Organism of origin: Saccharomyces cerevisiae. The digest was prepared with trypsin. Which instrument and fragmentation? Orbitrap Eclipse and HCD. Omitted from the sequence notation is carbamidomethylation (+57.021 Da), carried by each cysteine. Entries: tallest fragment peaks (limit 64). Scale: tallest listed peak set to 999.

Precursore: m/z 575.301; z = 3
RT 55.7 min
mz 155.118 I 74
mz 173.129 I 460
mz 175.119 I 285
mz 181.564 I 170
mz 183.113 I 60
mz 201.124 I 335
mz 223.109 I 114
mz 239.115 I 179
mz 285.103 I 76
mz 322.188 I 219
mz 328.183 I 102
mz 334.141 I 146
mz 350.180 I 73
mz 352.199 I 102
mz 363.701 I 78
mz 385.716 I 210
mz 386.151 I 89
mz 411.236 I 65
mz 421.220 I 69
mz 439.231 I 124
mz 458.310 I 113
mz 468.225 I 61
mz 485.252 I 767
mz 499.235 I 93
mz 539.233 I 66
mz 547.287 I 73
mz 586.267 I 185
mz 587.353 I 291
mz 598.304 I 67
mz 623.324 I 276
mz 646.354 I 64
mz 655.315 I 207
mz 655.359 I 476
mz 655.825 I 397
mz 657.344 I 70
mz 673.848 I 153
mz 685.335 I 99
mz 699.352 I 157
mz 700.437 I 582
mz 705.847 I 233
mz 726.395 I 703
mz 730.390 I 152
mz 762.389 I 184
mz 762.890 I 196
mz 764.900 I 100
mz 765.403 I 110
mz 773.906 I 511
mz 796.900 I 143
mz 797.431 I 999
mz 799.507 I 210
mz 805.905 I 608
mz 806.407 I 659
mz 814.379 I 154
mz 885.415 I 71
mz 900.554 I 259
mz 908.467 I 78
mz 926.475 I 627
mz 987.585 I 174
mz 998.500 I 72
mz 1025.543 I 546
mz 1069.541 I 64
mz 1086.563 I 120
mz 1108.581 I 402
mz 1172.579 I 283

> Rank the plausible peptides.
LSLTHM(+15.99)VEAAK(+42.01)YFR [99%]

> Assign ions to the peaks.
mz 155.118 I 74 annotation unknown
mz 173.129 I 460 annotation a2
mz 175.119 I 285 annotation y1
mz 181.564 I 170 annotation unknown
mz 183.113 I 60 annotation b2-H2O
mz 201.124 I 335 annotation b2
mz 223.109 I 114 annotation unknown
mz 239.115 I 179 annotation internal TH
mz 285.103 I 76 annotation internal HM(+15.99)
mz 322.188 I 219 annotation y2
mz 328.183 I 102 annotation y4²⁺
mz 334.141 I 146 annotation unknown
mz 350.180 I 73 annotation b6²⁺
mz 352.199 I 102 annotation internal LTH
mz 363.701 I 78 annotation y5²⁺
mz 385.716 I 210 annotation unknown
mz 386.151 I 89 annotation internal THM(+15.99)
mz 411.236 I 65 annotation unknown
mz 421.220 I 69 annotation unknown
mz 439.231 I 124 annotation internal SLTH
mz 458.310 I 113 annotation unknown
mz 468.225 I 61 annotation y3-NH3
mz 485.252 I 767 annotation y3
mz 499.235 I 93 annotation internal LTHM(+15.99)
mz 539.233 I 66 annotation unknown
mz 547.287 I 73 annotation unknown
mz 586.267 I 185 annotation unknown
mz 587.353 I 291 annotation unknown
mz 598.304 I 67 annotation unknown
mz 623.324 I 276 annotation unknown
mz 646.354 I 64 annotation unknown
mz 655.315 I 207 annotation unknown
mz 655.359 I 476 annotation y4
mz 655.825 I 397 annotation unknown
mz 657.344 I 70 annotation unknown
mz 673.848 I 153 annotation y11-CH4SO²⁺
mz 685.335 I 99 annotation unknown
mz 699.352 I 157 annotation b6
mz 700.437 I 582 annotation unknown
mz 705.847 I 233 annotation y11²⁺
mz 726.395 I 703 annotation y5
mz 730.390 I 152 annotation y12-CH4SO²⁺
mz 762.389 I 184 annotation y12²⁺
mz 762.890 I 196 annotation y12²⁺ iso1
mz 764.900 I 100 annotation unknown
mz 765.403 I 110 annotation unknown
mz 773.906 I 511 annotation y13-CH4SO²⁺
mz 796.900 I 143 annotation y13-H2O²⁺
mz 797.431 I 999 annotation y6
mz 799.507 I 210 annotation unknown
mz 805.905 I 608 annotation y13²⁺
mz 806.407 I 659 annotation y13²⁺ iso1
mz 814.379 I 154 annotation unknown
mz 885.415 I 71 annotation unknown
mz 900.554 I 259 annotation unknown
mz 908.467 I 78 annotation y7-H2O
mz 926.475 I 627 annotation y7
mz 987.585 I 174 annotation unknown
mz 998.500 I 72 annotation b9
mz 1025.543 I 546 annotation y8
mz 1069.541 I 64 annotation b10
mz 1086.563 I 120 annotation unknown
mz 1108.581 I 402 annotation y9-CH4SO
mz 1172.579 I 283 annotation y9